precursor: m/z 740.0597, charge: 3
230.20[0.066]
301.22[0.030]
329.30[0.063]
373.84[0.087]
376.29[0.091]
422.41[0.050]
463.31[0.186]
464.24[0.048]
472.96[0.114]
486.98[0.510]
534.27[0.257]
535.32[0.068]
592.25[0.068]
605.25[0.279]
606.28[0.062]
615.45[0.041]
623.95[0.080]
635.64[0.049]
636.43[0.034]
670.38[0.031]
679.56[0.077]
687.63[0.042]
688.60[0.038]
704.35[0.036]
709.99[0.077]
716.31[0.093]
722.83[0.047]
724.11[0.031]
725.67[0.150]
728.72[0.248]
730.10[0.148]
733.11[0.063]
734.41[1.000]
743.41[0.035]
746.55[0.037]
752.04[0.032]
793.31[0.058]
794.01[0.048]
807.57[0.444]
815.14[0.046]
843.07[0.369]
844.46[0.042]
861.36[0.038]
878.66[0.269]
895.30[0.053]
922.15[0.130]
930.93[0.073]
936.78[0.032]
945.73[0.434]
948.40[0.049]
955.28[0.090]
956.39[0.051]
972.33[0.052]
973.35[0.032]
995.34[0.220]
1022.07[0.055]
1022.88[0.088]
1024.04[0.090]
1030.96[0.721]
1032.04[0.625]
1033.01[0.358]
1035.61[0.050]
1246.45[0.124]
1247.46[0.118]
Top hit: (tmt)-VTC(cam)RPEPNSSQQAASK(tmt)
Est. probability: 0.99
Theoretical neutral mass: 2217.1578 Da
Precursor error: -0.2 ppm
Bond coverage: 11 of 15
Observed mass: 2217.157 Da
Assigned peaks: 301.22 (a1), 329.30 (b1), 373.84 (b4^2), 376.29 (y1), 463.31 (y2), 464.24 (y2 isotope), 486.98 (b6^2), 534.27 (y3), 592.25 (b8^2), 605.25 (y4), 606.28 (y4 isotope), 623.95 (y10^2), 635.64 (b9^2), 716.31 (y5-NH3), 743.41 (b11^2), 807.57 (b12^2), 843.07 (b13^2), 844.46 (y6-NH3), 861.36 (y6), 878.66 (b14^2), 922.15 (b15^2), 945.73 (y15^2), 948.40 (y7), 955.28 (b6-NH3), 956.39 (b6-NH3 isotope), 972.33 (b6), 973.35 (b6 isotope), 1035.61 (y8), 1246.45 (y10), 1247.46 (y10 isotope)

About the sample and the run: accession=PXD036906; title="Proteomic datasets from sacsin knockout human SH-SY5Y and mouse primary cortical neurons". The origin of the sample is Mus musculus. The peptides result from digestion with trypsin. MS/MS fragmentation: CID. Low-resolution MS/MS; allow 0.5 m/z on fragment masses.